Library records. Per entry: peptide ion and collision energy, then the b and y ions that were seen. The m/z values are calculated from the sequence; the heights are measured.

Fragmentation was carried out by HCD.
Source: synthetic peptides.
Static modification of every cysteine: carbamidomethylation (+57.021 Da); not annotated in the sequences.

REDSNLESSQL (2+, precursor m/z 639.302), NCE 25
	132.102 | 500 y1
	260.160 | 2400 y2
	286.151 | 100 b2
	347.193 | 1100 y3
	358.172 | 800 b6^2
	401.178 | 300 b3
	422.693 | 3799 b7^2
	434.225 | 1300 y4
	466.209 | 2600 b8^2
	488.210 | 200 b4
	509.725 | 700 b9^2
	563.267 | 700 y5
	573.755 | 900 b10^2
	602.253 | 1700 b5
	676.351 | 200 y6
	715.337 | 4900 b6
	844.380 | 10000 b7
	931.412 | 5098 b8
	1018.444 | 3899 b9
	1146.502 | 1400 b10

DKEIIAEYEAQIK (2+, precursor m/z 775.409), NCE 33
	147.113 | 1400 y1
	244.129 | 5601 b2
	260.197 | 1899 y2
	373.172 | 10000 b3
	388.255 | 1801 y3
	459.293 | 4099 y4
	486.256 | 5898 b4
	588.335 | 1600 y5
	599.340 | 1700 b5
	670.377 | 600 b6
	717.896 | 400 y12^2
	751.398 | 2400 y6
	799.420 | 400 b7
	880.441 | 2400 y7
	951.478 | 7500 y8
	962.483 | 300 b8
	1064.562 | 6201 y9
	1091.526 | 300 b9
	1162.563 | 200 b10
	1177.646 | 2700 y10
	1290.621 | 300 b11
	1306.689 | 1899 y11

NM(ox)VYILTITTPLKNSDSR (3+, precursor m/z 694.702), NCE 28
	175.119 | 500 y1
	262.086 | 7300 b2
	262.151 | 4600 y2
	353.678 | 100 y6^2
	361.154 | 2700 b3
	458.746 | 900 y8^2
	464.210 | 100 y4
	509.270 | 700 y9^2
	524.217 | 700 b4
	559.794 | 800 y10^2
	578.253 | 600 y5
	616.336 | 1000 y11^2
	637.301 | 400 b5
	666.859 | 3000 y12^2
	706.348 | 400 y6
	723.402 | 6001 y13^2
	750.385 | 200 b6
	779.944 | 5000 y14^2
	819.432 | 300 y7
	851.433 | 200 b7
	853.463 | 200 b15^2
	861.475 | 10000 y15^2
	911.009 | 6001 y16^2
	916.485 | 4199 y8
	984.527 | 200 y17^2
	1017.532 | 1400 y9
	1118.580 | 2900 y10
	1231.664 | 800 y11
	1332.712 | 1000 y12
	1445.796 | 400 y13